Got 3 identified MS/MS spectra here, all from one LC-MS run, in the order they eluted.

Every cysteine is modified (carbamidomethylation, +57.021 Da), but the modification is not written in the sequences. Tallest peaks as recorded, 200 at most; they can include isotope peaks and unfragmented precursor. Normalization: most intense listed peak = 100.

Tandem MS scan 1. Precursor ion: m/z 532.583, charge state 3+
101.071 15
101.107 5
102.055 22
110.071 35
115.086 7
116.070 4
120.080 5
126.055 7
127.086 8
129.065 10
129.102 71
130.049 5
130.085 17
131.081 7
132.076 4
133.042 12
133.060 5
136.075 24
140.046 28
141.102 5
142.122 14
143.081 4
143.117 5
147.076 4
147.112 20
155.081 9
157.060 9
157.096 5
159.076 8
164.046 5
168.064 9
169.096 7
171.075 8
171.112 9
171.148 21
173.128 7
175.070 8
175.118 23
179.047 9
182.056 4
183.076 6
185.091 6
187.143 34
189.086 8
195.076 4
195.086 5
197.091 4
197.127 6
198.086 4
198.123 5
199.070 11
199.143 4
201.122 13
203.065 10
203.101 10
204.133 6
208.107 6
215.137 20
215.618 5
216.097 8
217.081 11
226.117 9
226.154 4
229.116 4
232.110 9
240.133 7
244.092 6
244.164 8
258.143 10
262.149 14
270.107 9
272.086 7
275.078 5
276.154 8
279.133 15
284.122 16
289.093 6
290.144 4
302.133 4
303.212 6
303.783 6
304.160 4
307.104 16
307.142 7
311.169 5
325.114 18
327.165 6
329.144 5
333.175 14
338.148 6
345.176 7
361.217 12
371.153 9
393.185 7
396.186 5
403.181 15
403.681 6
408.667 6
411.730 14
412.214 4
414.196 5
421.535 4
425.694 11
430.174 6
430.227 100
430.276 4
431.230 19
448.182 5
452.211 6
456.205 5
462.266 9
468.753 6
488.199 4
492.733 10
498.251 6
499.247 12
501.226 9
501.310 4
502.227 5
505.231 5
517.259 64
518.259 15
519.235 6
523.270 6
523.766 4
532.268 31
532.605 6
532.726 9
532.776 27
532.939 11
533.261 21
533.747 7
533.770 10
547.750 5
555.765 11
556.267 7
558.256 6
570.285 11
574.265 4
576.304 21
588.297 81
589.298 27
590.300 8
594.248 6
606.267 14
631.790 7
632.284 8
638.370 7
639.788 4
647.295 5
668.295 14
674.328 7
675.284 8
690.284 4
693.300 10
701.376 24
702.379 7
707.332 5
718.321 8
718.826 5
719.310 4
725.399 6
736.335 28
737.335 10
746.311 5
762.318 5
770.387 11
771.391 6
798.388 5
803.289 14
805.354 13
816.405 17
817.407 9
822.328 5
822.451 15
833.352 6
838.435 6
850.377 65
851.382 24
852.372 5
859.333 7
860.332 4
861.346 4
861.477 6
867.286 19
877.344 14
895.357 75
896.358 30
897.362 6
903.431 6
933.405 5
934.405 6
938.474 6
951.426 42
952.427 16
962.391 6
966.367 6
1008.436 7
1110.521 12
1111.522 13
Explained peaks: 147.112 = y1 | 276.154 = y2 | 333.175 = y3 | 430.227 = y4 | 215.618 = y4++ | 517.259 = y5 | 588.297 = y6 | 701.376 = y7 | 816.405 = y8 | 903.431 = y9 | 258.143 = b2 | 345.176 = b3 | 519.235 = b5 | 606.267 = b6 | 693.300 = b7 | 895.357 = b9 | 448.182 = b9++ | 1008.436 = b10 | 632.284 = b13++ | 129.102 = y1-H2O | 130.085 = y1-NH3 | 412.214 = y4-H2O | 499.247 = y5-H2O | 570.285 = y6-H2O | 798.388 = y8-H2O | 240.133 = b2-H2O | 327.165 = b3-H2O | 414.196 = b4-H2O | 501.226 = b5-H2O | 675.284 = b7-H2O | 338.148 = b7-H2O++ | 762.318 = b8-H2O | 877.344 = b9-H2O | 101.107 = a1 | 284.122 = int(PGE) | 371.153 = int(SPGE) | 403.181 = int(SSDL) | 102.055 = imm. E | 431.230 = y4 isotope | 502.227 = b5-H2O isotope | 518.259 = y5 isotope | 589.298 = y6 isotope | 590.300 = y6 2nd isotope | 702.379 = y7 isotope | 817.407 = y8 isotope | 896.358 = b9 isotope | 897.362 = b9 2nd isotope
Proposed sequence: KESSSSSSDLASPGEK (0.99)
Molecular formula: C63H106N18O30 | Observed mass: 1594.727 Da

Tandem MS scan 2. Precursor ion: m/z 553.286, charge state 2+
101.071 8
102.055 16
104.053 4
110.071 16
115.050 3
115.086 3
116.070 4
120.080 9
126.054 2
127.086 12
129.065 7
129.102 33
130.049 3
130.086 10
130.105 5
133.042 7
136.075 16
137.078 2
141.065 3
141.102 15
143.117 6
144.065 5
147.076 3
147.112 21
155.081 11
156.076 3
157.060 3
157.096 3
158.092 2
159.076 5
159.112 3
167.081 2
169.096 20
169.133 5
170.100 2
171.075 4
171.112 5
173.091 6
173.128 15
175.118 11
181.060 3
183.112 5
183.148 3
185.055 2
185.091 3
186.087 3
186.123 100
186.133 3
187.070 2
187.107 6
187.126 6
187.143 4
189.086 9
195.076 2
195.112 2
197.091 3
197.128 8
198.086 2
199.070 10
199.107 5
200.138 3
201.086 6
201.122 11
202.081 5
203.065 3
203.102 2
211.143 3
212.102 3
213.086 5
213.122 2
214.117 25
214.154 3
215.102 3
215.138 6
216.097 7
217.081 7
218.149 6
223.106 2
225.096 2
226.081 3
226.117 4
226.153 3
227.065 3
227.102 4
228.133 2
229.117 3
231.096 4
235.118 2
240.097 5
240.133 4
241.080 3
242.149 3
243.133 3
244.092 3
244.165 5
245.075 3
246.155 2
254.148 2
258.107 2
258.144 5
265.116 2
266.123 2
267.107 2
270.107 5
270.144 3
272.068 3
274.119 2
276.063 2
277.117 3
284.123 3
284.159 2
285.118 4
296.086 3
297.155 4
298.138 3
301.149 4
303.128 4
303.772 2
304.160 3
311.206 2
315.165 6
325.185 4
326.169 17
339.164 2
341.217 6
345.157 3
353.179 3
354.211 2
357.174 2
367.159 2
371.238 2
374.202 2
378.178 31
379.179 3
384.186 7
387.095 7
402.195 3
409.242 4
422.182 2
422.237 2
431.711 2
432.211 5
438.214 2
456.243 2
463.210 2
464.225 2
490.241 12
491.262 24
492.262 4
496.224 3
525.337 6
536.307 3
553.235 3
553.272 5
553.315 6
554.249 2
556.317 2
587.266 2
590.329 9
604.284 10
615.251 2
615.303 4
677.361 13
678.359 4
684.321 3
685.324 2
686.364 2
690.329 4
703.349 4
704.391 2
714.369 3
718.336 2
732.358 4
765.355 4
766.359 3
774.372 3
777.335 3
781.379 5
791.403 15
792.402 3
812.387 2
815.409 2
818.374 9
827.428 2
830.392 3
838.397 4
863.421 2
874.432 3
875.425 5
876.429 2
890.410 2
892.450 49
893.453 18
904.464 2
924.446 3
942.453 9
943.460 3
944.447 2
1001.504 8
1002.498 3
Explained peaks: 147.112 = y1 | 218.149 = y2 | 378.178 = y3 | 491.262 = y4 | 590.329 = y5 | 677.361 = y6 | 791.403 = y7 | 892.450 = y8 | 214.117 = b2 | 315.165 = b3 | 615.303 = b6 | 129.102 = y1-H2O | 130.086 = y1-NH3 | 200.138 = y2-H2O | 201.122 = y2-NH3 | 774.372 = y7-NH3 | 874.432 = y8-H2O | 875.425 = y8-NH3 | 438.214 = y8-NH3++ | 197.091 = b2-NH3 | 297.155 = b3-H2O | 298.138 = b3-NH3 | 186.123 = a2 | 285.118 = int(TNS-H2O) | 301.149 = int(NSV) | 303.128 = int(TNS) | 345.157 = int(ICA) | 402.195 = int(VTNS) | 133.042 = imm. C(cam) | 130.105 = y1-H2O isotope | 379.179 = y3 isotope | 492.262 = y4 isotope | 678.359 = y6 isotope | 792.402 = y7 isotope | 876.429 = y8-NH3 isotope | 893.453 = y8 isotope
Proposed sequence: NVTNSVICAK (0.99)
Molecular formula: C45H80N14O16S | Observed mass: 1104.557 Da

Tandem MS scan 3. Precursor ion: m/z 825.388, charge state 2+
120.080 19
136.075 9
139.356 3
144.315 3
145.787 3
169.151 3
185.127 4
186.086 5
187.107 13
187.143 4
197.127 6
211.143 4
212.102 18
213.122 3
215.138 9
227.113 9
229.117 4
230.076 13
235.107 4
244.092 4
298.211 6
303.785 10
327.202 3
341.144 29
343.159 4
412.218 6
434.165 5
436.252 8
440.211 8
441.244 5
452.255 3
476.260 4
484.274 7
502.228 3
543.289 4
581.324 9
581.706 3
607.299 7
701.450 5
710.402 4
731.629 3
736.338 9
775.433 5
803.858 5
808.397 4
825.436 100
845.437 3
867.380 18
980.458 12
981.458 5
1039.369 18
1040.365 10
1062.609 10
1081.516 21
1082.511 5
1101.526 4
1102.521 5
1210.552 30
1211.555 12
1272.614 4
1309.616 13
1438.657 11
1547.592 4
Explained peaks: 476.260 = y4 | 607.299 = y5 | 736.338 = y6 | 867.380 = y7 | 980.458 = y8 | 1081.516 = y9 | 1210.552 = y10 | 1309.616 = y11 | 1438.657 = y12 | 212.102 = b2 | 341.144 = b3 | 440.211 = b4 | 412.218 = a4 | 187.143 = int(TL-CO) | 197.127 = int(TL-H2O) | 215.138 = int(TL) | 229.117 = int(EV) | 244.092 = int(NE) | 343.159 = int(NEV) | 120.080 = imm. F | 981.458 = y8 isotope | 1082.511 = y9 isotope | 1211.555 = y10 isotope
Proposed sequence: PNEVETLMEMGFPR (0.99)
Molecular formula: C71H112N18O23S2 | Observed mass: 1648.761 Da

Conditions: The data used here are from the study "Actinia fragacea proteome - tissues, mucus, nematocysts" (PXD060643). organism=Actinia fragacea. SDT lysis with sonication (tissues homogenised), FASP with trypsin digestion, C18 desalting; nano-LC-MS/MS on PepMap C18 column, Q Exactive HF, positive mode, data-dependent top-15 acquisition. Recorded for this sample: extract: SDT buffer protein extract, trypsin digest. The sample was digested using trypsin. The instrument was Q Exactive HF, and the fragmentation method was HCD.